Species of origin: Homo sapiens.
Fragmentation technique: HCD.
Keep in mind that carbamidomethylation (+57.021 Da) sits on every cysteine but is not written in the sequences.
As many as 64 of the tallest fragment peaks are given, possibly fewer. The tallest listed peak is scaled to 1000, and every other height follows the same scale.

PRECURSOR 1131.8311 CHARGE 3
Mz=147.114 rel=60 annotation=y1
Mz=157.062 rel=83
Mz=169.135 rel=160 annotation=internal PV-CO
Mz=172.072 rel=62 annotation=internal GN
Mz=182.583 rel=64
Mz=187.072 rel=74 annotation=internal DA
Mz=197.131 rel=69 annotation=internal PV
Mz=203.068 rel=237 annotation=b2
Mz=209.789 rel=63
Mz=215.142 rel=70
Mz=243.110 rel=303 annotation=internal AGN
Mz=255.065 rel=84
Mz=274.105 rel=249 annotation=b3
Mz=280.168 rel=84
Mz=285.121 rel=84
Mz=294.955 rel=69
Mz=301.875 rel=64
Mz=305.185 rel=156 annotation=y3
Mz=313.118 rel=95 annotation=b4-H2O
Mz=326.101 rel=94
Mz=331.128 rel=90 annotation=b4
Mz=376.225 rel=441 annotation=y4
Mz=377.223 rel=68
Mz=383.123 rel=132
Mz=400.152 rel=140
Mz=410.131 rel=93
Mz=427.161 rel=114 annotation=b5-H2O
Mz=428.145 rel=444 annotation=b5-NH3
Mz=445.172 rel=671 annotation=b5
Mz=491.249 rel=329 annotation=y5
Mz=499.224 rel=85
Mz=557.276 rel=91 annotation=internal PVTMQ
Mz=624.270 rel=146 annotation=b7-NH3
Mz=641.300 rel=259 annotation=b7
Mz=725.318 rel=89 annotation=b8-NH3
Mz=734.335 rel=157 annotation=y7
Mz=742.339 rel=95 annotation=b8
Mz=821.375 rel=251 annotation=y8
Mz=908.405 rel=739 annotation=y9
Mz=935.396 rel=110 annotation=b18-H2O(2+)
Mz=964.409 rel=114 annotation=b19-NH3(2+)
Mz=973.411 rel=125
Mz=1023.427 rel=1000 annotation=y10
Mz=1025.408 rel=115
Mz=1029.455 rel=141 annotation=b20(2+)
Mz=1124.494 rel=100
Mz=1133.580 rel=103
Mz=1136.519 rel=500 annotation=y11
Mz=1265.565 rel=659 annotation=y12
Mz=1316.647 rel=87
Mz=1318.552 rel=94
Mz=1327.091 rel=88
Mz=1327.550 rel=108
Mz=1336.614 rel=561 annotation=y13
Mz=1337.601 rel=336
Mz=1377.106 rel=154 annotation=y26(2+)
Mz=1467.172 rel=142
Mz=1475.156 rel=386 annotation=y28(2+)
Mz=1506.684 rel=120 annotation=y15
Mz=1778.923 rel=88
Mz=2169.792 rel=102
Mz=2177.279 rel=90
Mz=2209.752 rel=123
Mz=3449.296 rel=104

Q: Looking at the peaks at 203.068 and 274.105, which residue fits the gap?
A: Here the gap is 71.037, a match for alanine (A) with its residue mass of 71.037.

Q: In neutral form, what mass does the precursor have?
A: The calculation (m/z − 1.00728) × 3 returns 3392.471 Da.

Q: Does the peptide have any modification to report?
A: The answer is no.

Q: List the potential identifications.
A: SDAGNPVTMQESHTESESGLAELDSSNEDAGTK, near certain, 99%